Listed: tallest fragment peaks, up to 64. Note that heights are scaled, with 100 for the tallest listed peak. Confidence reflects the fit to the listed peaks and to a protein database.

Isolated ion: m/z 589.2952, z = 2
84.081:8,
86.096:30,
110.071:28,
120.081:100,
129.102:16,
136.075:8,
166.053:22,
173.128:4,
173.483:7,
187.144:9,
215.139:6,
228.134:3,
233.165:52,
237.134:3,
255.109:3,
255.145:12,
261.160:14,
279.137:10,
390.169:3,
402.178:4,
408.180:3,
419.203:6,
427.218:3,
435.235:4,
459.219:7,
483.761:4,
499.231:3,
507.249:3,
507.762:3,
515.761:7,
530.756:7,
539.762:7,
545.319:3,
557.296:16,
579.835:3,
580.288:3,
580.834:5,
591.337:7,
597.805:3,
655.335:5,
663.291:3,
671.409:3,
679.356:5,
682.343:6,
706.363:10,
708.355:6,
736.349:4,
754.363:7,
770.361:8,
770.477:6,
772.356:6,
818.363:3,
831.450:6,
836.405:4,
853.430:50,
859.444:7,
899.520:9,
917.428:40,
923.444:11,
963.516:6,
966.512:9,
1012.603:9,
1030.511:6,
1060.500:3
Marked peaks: [(120.081, "Imm-F"), (233.165, "a2"), (853.430, "y7-CH4SO"), (917.428, "y7"), (86.096, "Imm-L/I"), (110.071, "Imm-H"), (557.296, "precursor-CH4SO++"), (261.160, "b2"), (255.145, "y2"), (923.444, "b7"), (706.363, "y6-CH4SO"), (966.512, "y8-CH4SO"), (770.361, "y6"), (591.337, "y5-CH4SO"), (530.756, "b8++"), (859.444, "b7-CH4SO"), (515.761, "y8++"), (459.219, "y7++"), (1030.511, "y8"), (419.203, "FDR internal"), (655.335, "y5"), (679.356, "b5"), (402.178, "y3"), (483.761, "y8-CH4SO++"), (435.235, "y4-CH4SO"), (580.288, "precursor-H2O++"), (507.249, "y8-NH3++"), (499.231, "y4"), (427.218, "y7-CH4SO++"), (237.134, "y2-H2O"), (1060.500, "b8")]
Rank 1: FLFDRPM(ox)HV (99%)
Chemical formula: C55H80N14O13S
Calculated monoisotopic mass: 1176.5750 Da
Share of listed intensity explained: 70%
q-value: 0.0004
Species: Homo sapiens

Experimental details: The specimen is from Homo sapiens. The sample: run type: fraction series; strain: SK-N-MC expressing HLA-A*02:01; material: cells; health: Ewing sarcoma; treatment: interferon gamma; dose: 100 IU/mL; time: 24 h; extract: HLA class I peptides (bb7.2 immunoprecipitation); fraction: 7. Take into account that no protease digestion was applied to these peptides. Fragmentation: HCD; instrument: Orbitrap Fusion.